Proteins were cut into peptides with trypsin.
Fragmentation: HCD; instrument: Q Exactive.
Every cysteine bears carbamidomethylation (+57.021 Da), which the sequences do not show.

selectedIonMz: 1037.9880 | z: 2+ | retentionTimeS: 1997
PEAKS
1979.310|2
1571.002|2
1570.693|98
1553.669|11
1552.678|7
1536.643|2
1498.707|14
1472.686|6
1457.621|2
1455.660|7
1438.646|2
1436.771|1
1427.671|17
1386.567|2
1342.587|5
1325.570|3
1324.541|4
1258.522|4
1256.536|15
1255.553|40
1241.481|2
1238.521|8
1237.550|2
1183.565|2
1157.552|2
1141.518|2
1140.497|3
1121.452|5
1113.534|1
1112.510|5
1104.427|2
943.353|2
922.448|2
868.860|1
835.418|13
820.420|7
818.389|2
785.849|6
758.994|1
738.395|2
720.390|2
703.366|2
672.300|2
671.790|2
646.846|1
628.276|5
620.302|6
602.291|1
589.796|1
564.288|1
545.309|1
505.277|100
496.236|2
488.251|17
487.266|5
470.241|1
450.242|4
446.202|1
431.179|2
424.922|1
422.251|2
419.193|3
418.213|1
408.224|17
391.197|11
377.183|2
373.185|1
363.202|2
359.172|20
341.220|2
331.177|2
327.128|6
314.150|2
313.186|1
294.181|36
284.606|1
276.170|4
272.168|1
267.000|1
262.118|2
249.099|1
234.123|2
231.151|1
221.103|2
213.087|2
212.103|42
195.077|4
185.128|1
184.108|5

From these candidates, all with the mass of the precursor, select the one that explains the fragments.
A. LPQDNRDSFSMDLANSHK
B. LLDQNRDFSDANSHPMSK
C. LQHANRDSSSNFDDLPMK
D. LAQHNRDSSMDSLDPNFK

Best fit: D
b and y ions matched to peaks: 0 for A, 0 for B, 5 for C and 19 for D.

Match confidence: secure
Annotation: 184.11 -> int(PN-28), 185.13 -> b2, 212.10 -> int(PN), 213.09 -> int(DP), 234.12 -> int(NF-28), 262.12 -> int(NF), 276.17 -> y2-18, 294.18 -> y2, 313.19 -> b3, 327.13 -> int(DPN), 359.17 -> int(PNF), 391.20 -> y3-17, 408.22 -> y3, 422.25 -> a4, 431.18 -> int(DSLD), 446.20 -> int(RDSS), 450.24 -> b4, 487.27 -> y4-18, 488.25 -> y4-17, 496.24 -> b9-18(2+), 505.28 -> y4, 564.29 -> b5, 602.29 -> y5-18, 620.30 -> y5, 628.28 -> b11(2+), 671.79 -> b12(2+), 703.37 -> b6-17, 720.39 -> b6, 785.85 -> b14(2+), 818.39 -> b7-17, 820.42 -> y7, 835.42 -> b7, 922.45 -> b8, 1238.52 -> b11-17, 1255.55 -> b11, 1342.59 -> b12, 1427.67 -> a13, 1438.65 -> b13-17, 1455.66 -> b13, 1552.68 -> b14-18, 1553.67 -> b14-17, 1570.69 -> b14